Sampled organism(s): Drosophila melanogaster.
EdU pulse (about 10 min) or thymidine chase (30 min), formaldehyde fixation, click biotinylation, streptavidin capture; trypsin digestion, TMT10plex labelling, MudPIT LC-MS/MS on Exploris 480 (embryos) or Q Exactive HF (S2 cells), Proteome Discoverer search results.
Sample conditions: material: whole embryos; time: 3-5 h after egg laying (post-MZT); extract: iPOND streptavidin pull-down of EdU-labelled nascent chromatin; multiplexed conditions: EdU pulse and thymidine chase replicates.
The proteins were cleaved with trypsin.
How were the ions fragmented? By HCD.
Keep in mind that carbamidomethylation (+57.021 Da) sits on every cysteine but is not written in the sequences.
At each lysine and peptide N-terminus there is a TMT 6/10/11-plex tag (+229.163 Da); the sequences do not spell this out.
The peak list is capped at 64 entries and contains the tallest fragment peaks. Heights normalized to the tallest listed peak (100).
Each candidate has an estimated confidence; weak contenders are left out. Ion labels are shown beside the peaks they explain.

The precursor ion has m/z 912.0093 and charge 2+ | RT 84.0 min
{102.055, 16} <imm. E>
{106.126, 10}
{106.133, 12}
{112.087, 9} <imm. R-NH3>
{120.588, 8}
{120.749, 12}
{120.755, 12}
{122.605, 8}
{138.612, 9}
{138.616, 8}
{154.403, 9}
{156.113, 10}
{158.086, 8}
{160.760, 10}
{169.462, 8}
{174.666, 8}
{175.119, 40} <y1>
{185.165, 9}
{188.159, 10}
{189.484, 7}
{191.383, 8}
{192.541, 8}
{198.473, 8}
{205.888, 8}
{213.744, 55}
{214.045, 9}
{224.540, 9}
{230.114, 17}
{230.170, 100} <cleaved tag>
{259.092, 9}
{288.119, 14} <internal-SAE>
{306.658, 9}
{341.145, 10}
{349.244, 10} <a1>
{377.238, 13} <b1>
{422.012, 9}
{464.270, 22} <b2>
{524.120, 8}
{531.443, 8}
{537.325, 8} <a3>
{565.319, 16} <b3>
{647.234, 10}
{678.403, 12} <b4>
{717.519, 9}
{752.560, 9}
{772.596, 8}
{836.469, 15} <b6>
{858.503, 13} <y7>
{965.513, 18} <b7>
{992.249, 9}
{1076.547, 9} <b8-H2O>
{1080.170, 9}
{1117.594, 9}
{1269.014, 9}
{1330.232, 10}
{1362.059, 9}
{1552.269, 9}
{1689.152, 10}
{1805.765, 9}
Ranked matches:
1. FSTLSAEETQLVLR (99%)
PTMs: only the fixed ones
Precursor mass error: +0.1 ppm
Intensity explained: 41%
Bond coverage: 7 of 13
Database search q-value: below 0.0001
Species: Drosophila melanogaster
Neutral mass: 1822.004 Da